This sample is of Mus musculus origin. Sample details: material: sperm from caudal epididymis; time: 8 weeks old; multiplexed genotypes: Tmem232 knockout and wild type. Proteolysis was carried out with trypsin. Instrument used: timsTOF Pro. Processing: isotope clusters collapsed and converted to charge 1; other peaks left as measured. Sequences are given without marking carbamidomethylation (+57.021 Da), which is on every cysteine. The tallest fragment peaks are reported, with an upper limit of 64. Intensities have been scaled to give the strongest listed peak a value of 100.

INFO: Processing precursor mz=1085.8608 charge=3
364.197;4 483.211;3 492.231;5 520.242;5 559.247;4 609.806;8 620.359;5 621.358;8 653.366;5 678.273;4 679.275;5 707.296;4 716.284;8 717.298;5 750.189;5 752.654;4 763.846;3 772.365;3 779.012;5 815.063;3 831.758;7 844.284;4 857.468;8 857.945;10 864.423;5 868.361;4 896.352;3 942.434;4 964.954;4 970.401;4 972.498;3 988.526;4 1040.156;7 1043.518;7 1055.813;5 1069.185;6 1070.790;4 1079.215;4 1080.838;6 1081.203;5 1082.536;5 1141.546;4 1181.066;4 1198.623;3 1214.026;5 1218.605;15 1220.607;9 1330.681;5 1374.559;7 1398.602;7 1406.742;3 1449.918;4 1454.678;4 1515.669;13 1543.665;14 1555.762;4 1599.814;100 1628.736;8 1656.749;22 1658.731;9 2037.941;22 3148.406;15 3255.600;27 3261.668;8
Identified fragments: 620.359 is y6, 1218.605 is y11, 609.806 is y11++, 1599.814 is y15, 1543.665 is b14, 1656.749 is b15 +I, 2037.941 is b19, 678.273 is b12-H2O++, 1515.669 is a14
Hits: {"LHVDTGMEGSWCGLIPVGQPCNQVTTTGLK": "60%"}